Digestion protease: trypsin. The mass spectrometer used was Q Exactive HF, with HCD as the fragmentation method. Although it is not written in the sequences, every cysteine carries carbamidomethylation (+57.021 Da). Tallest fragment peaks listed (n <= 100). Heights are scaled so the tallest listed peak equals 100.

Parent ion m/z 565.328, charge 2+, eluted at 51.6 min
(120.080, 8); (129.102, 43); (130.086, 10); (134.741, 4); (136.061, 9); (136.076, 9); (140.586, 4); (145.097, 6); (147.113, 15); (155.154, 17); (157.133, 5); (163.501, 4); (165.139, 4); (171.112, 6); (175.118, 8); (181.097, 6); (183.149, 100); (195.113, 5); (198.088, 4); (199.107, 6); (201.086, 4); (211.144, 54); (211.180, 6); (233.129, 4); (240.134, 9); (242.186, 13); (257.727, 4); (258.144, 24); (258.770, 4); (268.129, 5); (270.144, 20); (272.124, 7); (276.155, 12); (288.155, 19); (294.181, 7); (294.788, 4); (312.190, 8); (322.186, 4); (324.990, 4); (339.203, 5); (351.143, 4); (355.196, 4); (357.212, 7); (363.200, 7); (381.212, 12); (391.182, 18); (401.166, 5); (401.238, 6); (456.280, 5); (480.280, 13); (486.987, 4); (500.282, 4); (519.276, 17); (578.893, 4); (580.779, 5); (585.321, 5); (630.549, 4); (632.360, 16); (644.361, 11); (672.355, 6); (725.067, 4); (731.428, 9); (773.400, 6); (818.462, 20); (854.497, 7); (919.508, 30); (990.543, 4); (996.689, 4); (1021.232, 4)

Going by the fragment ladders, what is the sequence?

The neutral mass is 1128.641 Da for the 2+ precursor at m/z 565.328.

y ladder, starting at 19.018 for water plus a proton, read from the C-terminus:
y1 147.113: +128.095 = K
y2 276.155: +129.042 = E
y3 391.182: +115.027 = D
y4 519.276: +128.094 = K
y5 632.360: +113.084 = L/I
y6 731.428: +99.068 = V
y7 818.462: +87.034 = S
y8 919.508: +101.046 = T
y9 990.543: +71.035 = A
Going from the last y ion to the whole peptide (MH+): 139.11 = L/I with the terminal +26.02

Beginning at a proton (1.007), read the b ions from the N-terminus:
b2 211.144: +210.137 = a mass that would fit L/I + P
b3 312.190: +101.046 = T
b ion 854.497: +542.307 = residues left unassigned
Spacing between the final b ion and MH+ minus water: 257.14 = a mass that would fit E + K, or R + T

matched_peptide = [Delta:H(2)C(2)]-LATSVLKDEK; calculated_mass = 1128.639 Da. Caveat: nothing in these steps tells L from I.

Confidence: very likely
Peak labels: 129.102 y1-H2O | 130.086 y1-NH3 | 147.113 y1 | 183.149 a2 | 211.144 b2 | 242.186 internal-LK | 258.144 y2-H2O | 270.144 internal-TSV-H2O | 276.155 y2 | 288.155 internal-TSV | 294.181 b3-H2O | 312.190 b3 | 357.212 y6-H2O++ | 381.212 b4-H2O | 391.182 y3 | 401.238 internal-TSVL | 456.280 internal-VLKD | 480.280 b5-H2O | 519.276 y4 | 632.360 y5 | 731.428 y6 | 818.462 y7 | 854.497 b8 | 919.508 y8 | 990.543 y9